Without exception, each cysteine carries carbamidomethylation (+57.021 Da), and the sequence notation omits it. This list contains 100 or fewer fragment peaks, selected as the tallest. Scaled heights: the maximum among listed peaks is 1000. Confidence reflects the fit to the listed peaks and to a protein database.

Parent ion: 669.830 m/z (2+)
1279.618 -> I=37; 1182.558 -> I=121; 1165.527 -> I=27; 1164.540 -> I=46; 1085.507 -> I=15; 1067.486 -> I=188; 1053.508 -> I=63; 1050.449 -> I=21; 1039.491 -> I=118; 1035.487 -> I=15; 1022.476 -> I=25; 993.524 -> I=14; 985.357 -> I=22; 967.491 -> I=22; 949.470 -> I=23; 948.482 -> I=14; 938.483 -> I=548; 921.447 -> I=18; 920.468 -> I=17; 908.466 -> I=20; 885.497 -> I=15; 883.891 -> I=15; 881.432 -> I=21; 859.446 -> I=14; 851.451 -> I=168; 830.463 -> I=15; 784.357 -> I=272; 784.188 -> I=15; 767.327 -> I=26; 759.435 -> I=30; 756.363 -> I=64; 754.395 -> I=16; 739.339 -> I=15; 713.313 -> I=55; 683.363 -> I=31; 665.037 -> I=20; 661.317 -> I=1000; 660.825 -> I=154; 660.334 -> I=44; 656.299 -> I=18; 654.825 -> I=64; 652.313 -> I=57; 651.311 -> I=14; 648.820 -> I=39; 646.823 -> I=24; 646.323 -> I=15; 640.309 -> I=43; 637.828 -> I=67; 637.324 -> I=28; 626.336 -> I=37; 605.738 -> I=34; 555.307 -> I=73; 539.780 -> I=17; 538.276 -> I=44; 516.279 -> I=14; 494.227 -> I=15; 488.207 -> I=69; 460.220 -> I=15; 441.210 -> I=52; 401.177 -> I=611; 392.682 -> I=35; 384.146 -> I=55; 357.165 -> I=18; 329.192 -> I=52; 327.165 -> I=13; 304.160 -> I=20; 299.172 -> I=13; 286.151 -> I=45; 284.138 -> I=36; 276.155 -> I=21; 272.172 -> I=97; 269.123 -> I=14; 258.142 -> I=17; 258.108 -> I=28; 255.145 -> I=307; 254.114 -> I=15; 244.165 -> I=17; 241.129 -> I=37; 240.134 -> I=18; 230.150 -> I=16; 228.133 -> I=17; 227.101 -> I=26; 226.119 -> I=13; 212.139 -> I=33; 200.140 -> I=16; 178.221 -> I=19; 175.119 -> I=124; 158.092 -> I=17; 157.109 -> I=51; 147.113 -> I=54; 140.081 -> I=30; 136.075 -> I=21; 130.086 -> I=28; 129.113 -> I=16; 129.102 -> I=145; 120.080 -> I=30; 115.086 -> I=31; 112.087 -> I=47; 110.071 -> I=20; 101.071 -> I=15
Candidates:
1. REDSPAGAPWPR | 0.99
Matched intensity: 75%
Precursor neutral mass: 1337.645 Da
Order not shown by the fragments: none
Fragment assignments: 112.087 -> imm(R-NH3) | 129.113 -> a(1) | 157.109 -> y(1)-H2O | 158.092 -> y(1)-NH3 | 175.119 -> y(1) | 226.119 -> internal-PAG | 255.145 -> y(2)-NH3 | 269.123 -> b(2)-NH3 | 272.172 -> y(2) | 284.138 -> internal-PW | 286.151 -> b(2) | 357.165 -> b(7)²⁺ | 384.146 -> b(3)-NH3 | 392.682 -> b(8)²⁺ | 401.177 -> b(3) | 441.210 -> b(9)²⁺ | 488.207 -> b(4) | 538.276 -> y(4)-NH3 | 555.307 -> y(4) | 626.336 -> y(5) | 656.299 -> b(6) | 660.825 -> p-H2O²⁺ | 661.317 -> p-NH3²⁺ | 683.363 -> y(6) | 713.313 -> b(7) | 754.395 -> y(7) | 756.363 -> a(8) | 767.327 -> b(8)-NH3 | 784.357 -> b(8) | 851.451 -> y(8) | 920.468 -> y(9)-H2O | 921.447 -> y(9)-NH3 | 938.483 -> y(9) | 1035.487 -> y(10)-H2O | 1039.491 -> a(10) | 1053.508 -> y(10) | 1067.486 -> b(10) | 1164.540 -> b(11) | 1165.527 -> y(11)-NH3 | 1182.558 -> y(11)

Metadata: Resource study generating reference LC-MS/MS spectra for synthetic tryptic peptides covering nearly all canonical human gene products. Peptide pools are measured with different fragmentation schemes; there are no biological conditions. Conditions of this sample: run type: standard. Fragmentation mode: HCD. These are synthetic peptides, not a digest.